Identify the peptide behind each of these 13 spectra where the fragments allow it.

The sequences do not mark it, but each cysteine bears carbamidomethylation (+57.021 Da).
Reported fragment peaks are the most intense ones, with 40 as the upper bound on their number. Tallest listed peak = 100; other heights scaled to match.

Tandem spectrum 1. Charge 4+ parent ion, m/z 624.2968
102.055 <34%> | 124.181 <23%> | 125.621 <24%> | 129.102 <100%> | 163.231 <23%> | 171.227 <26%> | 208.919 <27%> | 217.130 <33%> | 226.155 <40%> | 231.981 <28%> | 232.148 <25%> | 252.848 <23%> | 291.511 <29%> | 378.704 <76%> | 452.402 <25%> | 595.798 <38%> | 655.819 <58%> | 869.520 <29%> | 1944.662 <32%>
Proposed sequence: no reliable match

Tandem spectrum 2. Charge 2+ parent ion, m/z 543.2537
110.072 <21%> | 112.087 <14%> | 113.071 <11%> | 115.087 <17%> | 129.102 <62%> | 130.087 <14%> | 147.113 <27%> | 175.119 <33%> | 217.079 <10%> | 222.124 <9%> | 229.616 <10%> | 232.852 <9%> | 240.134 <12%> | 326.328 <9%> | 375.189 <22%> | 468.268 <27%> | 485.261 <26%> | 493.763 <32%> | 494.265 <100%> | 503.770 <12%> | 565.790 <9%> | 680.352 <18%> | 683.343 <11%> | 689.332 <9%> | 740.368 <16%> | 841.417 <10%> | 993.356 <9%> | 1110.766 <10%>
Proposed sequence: none found

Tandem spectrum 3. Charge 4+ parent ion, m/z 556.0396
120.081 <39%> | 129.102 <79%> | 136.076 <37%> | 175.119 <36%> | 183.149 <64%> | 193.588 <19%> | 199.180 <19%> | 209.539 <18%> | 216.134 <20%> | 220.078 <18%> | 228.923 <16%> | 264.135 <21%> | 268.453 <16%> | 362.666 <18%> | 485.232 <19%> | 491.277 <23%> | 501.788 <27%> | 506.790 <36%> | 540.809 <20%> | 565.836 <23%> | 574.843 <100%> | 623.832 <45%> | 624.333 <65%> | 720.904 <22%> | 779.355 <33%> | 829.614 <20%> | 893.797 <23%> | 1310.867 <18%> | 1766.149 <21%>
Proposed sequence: no reliable match

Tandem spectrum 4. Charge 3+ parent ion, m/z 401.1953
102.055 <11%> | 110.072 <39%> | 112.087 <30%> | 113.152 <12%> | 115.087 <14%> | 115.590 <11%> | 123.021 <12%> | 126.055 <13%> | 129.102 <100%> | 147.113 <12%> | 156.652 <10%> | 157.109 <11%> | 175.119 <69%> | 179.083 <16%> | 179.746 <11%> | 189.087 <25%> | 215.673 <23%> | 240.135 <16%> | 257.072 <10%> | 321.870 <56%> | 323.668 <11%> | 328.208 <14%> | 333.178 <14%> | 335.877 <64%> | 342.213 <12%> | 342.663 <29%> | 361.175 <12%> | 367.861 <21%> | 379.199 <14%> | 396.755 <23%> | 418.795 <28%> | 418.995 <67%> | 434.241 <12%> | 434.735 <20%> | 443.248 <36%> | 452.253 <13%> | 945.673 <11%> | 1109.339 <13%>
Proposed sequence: no confident match

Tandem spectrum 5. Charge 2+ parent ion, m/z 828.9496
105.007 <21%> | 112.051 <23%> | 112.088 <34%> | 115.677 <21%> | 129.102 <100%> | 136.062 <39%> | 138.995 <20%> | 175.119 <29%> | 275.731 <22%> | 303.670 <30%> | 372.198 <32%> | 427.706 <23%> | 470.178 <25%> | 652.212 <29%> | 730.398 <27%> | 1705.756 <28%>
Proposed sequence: no confident match

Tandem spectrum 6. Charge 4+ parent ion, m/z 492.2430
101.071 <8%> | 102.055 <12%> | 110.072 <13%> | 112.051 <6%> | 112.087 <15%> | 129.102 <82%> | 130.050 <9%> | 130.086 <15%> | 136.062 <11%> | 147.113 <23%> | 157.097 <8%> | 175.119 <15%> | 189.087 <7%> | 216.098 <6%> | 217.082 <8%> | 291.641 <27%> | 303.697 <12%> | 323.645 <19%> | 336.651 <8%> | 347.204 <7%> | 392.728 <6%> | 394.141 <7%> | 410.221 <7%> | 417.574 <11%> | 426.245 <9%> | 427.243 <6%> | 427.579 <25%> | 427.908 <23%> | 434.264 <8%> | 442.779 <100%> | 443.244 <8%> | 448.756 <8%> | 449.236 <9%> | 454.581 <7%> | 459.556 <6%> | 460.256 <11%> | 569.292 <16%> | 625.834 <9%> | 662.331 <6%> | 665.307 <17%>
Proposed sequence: unidentified

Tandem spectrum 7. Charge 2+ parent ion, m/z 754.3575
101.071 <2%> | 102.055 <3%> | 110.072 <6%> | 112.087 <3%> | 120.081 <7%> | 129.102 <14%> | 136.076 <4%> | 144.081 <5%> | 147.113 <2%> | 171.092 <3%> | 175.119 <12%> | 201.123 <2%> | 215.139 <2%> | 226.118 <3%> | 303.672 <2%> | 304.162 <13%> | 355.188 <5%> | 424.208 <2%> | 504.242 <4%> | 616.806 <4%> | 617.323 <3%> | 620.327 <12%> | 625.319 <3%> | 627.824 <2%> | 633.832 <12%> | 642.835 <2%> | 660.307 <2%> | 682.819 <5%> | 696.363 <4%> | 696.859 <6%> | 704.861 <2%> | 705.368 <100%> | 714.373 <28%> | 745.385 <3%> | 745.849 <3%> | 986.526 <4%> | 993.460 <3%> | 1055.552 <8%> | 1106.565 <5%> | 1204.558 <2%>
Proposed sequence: not identified

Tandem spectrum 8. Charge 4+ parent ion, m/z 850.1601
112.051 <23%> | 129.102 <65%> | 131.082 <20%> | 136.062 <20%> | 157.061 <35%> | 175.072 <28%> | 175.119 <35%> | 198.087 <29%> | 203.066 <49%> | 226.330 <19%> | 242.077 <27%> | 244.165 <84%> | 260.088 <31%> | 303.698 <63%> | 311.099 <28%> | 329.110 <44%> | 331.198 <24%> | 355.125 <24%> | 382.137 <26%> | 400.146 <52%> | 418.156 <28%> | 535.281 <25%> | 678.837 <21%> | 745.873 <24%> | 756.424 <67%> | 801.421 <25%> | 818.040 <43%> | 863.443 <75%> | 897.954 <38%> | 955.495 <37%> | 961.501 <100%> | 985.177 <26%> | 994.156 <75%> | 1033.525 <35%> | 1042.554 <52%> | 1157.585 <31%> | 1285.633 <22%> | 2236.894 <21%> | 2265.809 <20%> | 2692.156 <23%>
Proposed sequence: unassigned

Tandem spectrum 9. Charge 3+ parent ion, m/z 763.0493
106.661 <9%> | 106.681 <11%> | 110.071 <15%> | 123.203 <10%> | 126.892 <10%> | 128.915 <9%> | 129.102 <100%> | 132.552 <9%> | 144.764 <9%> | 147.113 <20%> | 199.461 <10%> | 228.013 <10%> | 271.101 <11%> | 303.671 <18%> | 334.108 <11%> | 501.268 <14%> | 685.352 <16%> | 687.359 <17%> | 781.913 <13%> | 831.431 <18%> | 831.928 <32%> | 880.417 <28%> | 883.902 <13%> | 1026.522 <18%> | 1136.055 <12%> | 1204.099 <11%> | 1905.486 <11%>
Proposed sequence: no peptide assigned

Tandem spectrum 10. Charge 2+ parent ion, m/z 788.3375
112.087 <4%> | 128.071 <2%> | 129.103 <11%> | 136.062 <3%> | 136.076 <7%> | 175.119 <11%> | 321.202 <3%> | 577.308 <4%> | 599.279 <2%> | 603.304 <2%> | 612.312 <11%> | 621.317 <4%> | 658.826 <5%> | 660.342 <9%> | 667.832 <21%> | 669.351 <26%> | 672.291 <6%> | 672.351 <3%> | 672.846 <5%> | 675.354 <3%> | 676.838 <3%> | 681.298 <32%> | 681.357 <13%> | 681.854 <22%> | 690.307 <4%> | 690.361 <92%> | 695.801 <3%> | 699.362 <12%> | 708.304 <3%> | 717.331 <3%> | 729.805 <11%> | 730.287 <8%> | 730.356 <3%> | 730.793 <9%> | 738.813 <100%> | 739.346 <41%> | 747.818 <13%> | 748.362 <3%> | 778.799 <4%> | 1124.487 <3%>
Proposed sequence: unidentified

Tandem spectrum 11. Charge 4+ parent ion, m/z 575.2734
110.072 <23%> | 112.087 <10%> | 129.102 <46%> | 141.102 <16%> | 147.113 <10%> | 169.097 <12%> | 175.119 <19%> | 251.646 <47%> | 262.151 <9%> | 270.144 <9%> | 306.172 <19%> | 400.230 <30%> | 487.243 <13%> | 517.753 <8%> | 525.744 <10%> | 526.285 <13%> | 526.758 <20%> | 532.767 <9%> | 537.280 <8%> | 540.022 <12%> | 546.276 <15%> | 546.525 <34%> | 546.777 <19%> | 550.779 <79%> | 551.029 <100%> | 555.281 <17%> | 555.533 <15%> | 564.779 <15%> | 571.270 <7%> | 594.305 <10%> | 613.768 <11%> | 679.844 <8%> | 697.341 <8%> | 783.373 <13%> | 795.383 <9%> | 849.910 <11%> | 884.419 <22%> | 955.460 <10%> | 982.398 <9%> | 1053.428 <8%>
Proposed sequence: no reliable match

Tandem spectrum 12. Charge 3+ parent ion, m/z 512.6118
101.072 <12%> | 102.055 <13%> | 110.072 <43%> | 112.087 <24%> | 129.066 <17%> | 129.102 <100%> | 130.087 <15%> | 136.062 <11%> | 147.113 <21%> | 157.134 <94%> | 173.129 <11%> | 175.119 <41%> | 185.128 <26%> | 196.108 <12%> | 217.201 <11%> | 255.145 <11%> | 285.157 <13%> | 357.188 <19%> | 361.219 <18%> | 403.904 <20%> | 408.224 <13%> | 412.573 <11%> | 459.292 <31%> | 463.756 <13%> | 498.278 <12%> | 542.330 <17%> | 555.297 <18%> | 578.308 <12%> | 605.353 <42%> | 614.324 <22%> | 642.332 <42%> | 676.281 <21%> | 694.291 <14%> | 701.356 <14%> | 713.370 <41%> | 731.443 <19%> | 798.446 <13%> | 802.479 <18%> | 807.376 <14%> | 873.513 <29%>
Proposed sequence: AITS(ph)PLAAGSKPSKK (confidence 0.80); or AIT(ph)SPLAAGSKPSKK (confidence 0.20)
Species: Homo sapiens
Annotation for the first candidate: y1-H2O 129.102 | a2 157.134 | y4 459.292 | y9 873.513 | b2 185.128 | y1 147.113 | y7 731.443 | y8 802.479 | y11^2 542.330 | y1-NH3 130.087

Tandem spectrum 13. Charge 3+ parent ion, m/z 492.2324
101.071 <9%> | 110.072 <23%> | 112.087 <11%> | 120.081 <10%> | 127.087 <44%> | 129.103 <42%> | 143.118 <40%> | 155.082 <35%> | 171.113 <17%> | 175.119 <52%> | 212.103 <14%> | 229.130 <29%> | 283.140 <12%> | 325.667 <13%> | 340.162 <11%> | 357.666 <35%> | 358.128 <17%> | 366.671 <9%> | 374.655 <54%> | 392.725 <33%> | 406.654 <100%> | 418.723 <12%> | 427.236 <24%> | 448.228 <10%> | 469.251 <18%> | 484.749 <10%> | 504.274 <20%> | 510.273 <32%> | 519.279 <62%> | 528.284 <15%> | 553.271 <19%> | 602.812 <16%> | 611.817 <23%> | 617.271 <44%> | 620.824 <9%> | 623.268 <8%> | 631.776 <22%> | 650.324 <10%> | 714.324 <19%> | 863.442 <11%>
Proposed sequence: GPGQPSS(ph)PQRLDR (confidence 0.95)
Species: Homo sapiens
Annotation: y9-H3PO4^2 519.279 | y1 175.119 | a2 127.087 | b2 155.082 | y6^2 392.725 | y7-H3PO4^2 427.236 | y11-H3PO4^2 611.817 | b3 212.103 | PGQ internal 283.140 | b4 340.162 | Imm-R-NH3 112.087 | Imm-Q 101.071

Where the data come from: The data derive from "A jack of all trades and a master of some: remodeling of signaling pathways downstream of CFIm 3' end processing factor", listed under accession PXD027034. Sample species: Homo sapiens. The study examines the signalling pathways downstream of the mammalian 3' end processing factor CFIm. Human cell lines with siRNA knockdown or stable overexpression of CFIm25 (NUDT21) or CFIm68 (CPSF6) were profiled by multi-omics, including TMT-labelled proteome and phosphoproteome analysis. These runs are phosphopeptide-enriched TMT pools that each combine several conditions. Instrument for these spectra: Q Exactive HF.